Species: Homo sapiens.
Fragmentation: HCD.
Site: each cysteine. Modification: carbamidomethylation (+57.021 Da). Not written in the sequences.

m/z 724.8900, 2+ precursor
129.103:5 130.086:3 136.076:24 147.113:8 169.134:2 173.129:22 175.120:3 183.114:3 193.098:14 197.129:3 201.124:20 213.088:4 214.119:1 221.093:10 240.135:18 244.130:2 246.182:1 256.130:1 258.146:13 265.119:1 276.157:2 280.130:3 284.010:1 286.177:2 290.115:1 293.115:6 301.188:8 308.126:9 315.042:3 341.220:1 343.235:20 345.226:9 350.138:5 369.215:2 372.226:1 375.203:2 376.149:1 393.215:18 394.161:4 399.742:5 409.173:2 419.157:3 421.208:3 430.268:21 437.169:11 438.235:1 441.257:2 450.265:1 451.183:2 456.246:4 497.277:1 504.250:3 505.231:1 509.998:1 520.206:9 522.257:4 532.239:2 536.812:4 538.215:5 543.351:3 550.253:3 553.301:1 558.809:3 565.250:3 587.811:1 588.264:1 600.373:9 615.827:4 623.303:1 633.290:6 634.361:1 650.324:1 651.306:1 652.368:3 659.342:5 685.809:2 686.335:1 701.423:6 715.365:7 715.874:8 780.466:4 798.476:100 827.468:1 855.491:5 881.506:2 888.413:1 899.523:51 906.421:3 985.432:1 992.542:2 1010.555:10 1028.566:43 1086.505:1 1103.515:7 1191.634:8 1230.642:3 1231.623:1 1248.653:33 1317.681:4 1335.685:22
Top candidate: ISGYQ[Deamidated]TPTGLSPVK
Assignment confidence: 99%
PTMs: deamidation on Q5
Monoisotopic mass: 1447.7559 Da
Protein's organism: Homo sapiens
Interpreted peaks: 129.103 y1-H2O; 130.086 y1-NH3; 136.076 imm. Y; 147.113 y1; 169.134 internal PV-CO; 173.129 a2; 183.114 b2-H2O; 193.098 internal GY-CO; 197.129 internal PV; 201.124 b2; 221.093 internal GY; 240.135 b3-H2O; 246.182 y2; 256.130 internal PTG; 258.146 b3; 265.119 internal YQ[Deamidated]-CO; 290.115 internal SGY-H2O; 293.115 internal YQ[Deamidated]; 308.126 internal SGY; 343.235 y3; 350.138 internal GYQ[Deamidated]; 369.215 internal PTGL; 376.149 internal YQ[Deamidated]T-H2O; 393.215 a4; 394.161 internal YQ[Deamidated]T; 399.742 y8++; 421.208 b4; 430.268 y4; 437.169 internal SGYQ[Deamidated]; 441.257 y9-H2O++; 450.265 y9++; 451.183 internal GYQ[Deamidated]T; 456.246 internal PTGLS; 522.257 a5; 532.239 b5-H2O; 543.351 y5; 550.253 b5; 553.301 internal PTGLSP; 587.811 y11-NH3++; 600.373 y6; 615.827 y12-H2O++; 623.303 a6; 633.290 b6-H2O; 651.306 b6; 659.342 y13-H2O++; 701.423 y7; 780.466 y8-H2O; 798.476 y8; 881.506 y9-H2O; 888.413 b9-H2O; 899.523 y9; 906.421 b9; 1010.555 y10-H2O; 1028.566 y10; 1191.634 y11; 1230.642 y12-H2O; 1231.623 y12-NH3; 1248.653 y12; 1317.681 y13-H2O; 1335.685 y13